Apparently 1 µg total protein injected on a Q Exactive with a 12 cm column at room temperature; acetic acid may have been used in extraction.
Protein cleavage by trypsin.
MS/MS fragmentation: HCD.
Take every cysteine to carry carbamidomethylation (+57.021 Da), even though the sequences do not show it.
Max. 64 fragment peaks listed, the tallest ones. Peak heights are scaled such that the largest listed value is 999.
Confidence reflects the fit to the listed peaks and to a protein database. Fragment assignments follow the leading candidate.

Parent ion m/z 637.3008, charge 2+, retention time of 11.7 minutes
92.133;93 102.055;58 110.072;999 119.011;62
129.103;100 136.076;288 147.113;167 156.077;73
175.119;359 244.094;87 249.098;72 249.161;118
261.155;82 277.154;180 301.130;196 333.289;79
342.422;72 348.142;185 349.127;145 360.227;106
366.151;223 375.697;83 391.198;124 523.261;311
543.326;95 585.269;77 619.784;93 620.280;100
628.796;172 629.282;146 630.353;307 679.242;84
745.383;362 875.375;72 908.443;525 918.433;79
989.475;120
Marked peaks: y1 +R at 175.119, y5 at 543.326, y6 +S at 630.353, y7 +D at 745.383, y8 +Y at 908.443, y9^2 +H at 523.261, b3 +NNH at 366.151, b3-H2O at 348.142, b3-NH3 at 349.127, p-NH3^2 at 628.796, int. HY at 301.130, H immonium at 110.072, Y immonium at 136.076
Matches:
1) NNHYDSPAVTR | 99%
Elemental formula: C53H80N18O19 | Theoretical neutral mass: 1272.5847 Da | Precursor mass error: +1.8 ppm | Cleavages seen: 6 of 10 | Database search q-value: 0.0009 | Stretches of unproven order: P7-T10